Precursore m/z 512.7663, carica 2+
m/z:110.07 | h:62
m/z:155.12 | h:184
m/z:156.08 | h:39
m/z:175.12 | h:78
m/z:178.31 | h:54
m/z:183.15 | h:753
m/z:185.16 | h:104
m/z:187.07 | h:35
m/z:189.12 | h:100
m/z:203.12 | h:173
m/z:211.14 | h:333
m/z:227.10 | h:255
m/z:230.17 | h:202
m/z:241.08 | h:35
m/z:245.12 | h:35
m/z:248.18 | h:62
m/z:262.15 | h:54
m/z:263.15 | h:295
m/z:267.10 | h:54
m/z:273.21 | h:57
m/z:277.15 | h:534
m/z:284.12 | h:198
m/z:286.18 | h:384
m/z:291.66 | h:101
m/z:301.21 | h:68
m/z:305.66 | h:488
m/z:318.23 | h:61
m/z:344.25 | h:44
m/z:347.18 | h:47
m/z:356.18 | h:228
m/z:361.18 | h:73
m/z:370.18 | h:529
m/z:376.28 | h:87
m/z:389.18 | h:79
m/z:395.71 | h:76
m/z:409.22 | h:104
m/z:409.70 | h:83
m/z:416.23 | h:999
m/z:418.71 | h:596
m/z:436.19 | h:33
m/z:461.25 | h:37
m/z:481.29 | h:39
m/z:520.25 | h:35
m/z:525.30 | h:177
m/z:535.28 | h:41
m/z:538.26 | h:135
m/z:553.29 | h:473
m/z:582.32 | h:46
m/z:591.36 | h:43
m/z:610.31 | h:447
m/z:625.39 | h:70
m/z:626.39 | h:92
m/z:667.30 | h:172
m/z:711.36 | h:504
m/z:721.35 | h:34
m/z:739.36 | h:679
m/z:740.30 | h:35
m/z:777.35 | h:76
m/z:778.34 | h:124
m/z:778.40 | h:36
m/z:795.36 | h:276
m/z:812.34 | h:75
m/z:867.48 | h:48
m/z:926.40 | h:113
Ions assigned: 189.12: y2 | 286.18: y3 | 301.21: b1 | 416.23: b2 | 553.29: b3 | 610.31: b4 | 305.66: b4++ | 739.36: b5 | 370.18: b5++ | 418.71: b6++ | 535.28: b3-H2O | 721.35: b5-H2O | 361.18: b5-H2O++ | 409.70: b6-H2O++ | 273.21: a1 | 525.30: a3 | 582.32: a4 | 711.36: a5 | 183.15: internal PI-CO | 187.07: internal GE | 211.14: internal PI | 227.10: internal EP | 284.12: internal GEP | 110.07: immonium H | 230.17: tag ion
Ranking:
#1 (+229.16)-ADHGEPIG - 98%
PTMs: a TMT 6/10/11-plex tag on the N-terminus; Chemical formula: C41[13C]4H70N11[15N]O15; Error: -0.7 ppm; Explained intensity: 66%; Bond coverage: 6 of 7; Taxon: Mus musculus; Termini: one end was not made by the enzyme

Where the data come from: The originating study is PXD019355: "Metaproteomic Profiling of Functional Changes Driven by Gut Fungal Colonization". Sample source (organism): Mus musculus. Experimental condition: material: jejunal tissue. The digestion used trypsin. Mass spectrometer Orbitrap Fusion Lumos, fragmentation HCD.